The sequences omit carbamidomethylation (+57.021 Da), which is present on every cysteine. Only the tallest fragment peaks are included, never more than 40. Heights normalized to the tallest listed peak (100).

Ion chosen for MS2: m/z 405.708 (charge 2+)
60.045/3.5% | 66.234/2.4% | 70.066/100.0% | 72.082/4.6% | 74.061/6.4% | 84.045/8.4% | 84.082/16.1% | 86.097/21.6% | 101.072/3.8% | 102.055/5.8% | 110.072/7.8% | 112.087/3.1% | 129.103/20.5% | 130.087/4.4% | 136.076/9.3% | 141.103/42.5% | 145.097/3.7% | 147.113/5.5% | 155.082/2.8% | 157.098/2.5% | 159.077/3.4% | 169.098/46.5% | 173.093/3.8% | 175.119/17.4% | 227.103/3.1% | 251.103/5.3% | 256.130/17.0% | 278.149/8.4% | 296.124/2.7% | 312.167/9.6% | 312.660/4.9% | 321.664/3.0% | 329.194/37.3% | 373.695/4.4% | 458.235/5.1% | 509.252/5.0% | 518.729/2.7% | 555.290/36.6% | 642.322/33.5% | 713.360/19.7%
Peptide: PASPEPGR [secure]
Modified residues: none; Formula: C34H55N11O12; Bonds covered: 6 of 7; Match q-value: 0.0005; Taxon: Mus musculus; Precursor neutral mass: 809.401 Da; Order not shown by the fragments: P6-G7
Peak assignments:
175.119  y1
329.194  y3
458.235  y4
555.290  y5
278.149  y5 2+
642.322  y6
321.664  y6 2+
713.360  y7
169.098  b2
256.130  b3
312.167  y3-NH3
312.660  y6-H2O 2+
141.103  a2
155.082  PG internal
159.077  AS internal
227.103  PE internal
60.045  imm. S
70.066  imm. P
84.045  imm. E-H2O
102.055  imm. E
112.087  imm. R-NH3

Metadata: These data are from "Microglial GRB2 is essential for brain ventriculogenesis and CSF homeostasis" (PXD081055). Sample origin: Mus musculus. The sample: material: whole brain; genotype: wild type (Grb2 fl/fl control). Enzyme used for proteolysis: trypsin. Acquisition: HCD on Q Exactive Plus.